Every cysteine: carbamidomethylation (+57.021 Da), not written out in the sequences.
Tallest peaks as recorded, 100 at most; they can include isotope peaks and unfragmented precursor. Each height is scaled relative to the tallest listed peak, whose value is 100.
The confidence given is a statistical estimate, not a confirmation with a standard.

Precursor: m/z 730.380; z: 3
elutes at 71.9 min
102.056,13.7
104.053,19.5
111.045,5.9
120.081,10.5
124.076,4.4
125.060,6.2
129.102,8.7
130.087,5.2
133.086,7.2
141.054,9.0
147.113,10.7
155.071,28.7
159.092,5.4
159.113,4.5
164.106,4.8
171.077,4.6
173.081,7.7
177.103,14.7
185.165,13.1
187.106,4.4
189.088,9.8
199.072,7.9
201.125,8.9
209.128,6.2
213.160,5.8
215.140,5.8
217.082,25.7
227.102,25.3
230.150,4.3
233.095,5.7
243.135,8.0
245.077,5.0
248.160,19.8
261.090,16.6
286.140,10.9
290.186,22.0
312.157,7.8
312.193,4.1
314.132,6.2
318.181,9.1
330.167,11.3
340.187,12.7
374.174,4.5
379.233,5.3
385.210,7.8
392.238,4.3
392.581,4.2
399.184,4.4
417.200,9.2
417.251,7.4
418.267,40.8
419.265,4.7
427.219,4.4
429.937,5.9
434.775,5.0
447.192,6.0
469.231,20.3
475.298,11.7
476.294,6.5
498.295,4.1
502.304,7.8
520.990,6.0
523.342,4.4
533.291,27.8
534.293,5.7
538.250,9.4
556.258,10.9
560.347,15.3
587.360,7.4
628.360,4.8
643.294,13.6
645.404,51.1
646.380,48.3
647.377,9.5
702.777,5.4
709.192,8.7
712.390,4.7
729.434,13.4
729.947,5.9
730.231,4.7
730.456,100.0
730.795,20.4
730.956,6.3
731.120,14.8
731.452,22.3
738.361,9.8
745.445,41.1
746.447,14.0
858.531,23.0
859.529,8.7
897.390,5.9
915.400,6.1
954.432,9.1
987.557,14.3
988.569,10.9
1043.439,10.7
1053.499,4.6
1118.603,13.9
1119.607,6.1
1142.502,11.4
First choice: TDLSPEIESVMEIVIDGLTK [99%]
Mods: none
Chemical formula: C95H161N21O35S
Monoisotopic mass: 2188.1185 Da
Intensity explained: 51%
Backbone bonds with an ion: 12 of 19
Protein: Formylmethanofuran--tetrahydromethanopterin formyltransferase (ffsA, A0AA91DFW8)
Position in protein: 232-251
Residues whose order the peaks leave open: T1-D2, P5-E6, I7-V10, M11-E12, G17-L18
Ion assignments: immonium E 102.056; immonium M 104.053; y1-H2O 129.102; y1-NH3 130.087; y1 147.113; internal SV-CO 159.113; internal IV-CO 185.165; internal SV 187.106; a2 189.088; b2-H2O 199.072; y4-NH3(2+) 201.125; internal IV 213.160; internal LT 215.140; b2 217.082; internal PE 227.102; y2-H2O 230.150; internal ME-CO 233.095; internal EI 243.135; y2 248.160; internal ME 261.090; internal IDG 286.140; b3-H2O 312.157; internal SPE 314.132; b3 330.167; internal PEI 340.187; internal MEI 374.174; internal VIDG 385.210; b4-H2O 399.184; b4 417.200; y4 418.267; internal LSPE 427.219; internal ESVM 447.192; internal PEIE 469.231; y5 533.291; y5 13C 534.293; internal PEIES 556.258; y6-H2O 628.360; b6 643.294; y6 646.380; y6 13C 647.377; b7-H2O 738.361; y7 745.445; y7 13C 746.447; y8 858.531; y8 13C 859.529; b9-H2O 954.432; y10 1118.603; y10 13C 1119.607

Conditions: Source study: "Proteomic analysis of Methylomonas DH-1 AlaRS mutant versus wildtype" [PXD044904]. This one is from Methylomonas sp. Sample conditions: strain: DH-1; material: cells; medium: nitrate mineral salts medium with 20% methane. The sample was digested using trypsin. Fragment spectra were generated by HCD and measured on Q Exactive Plus.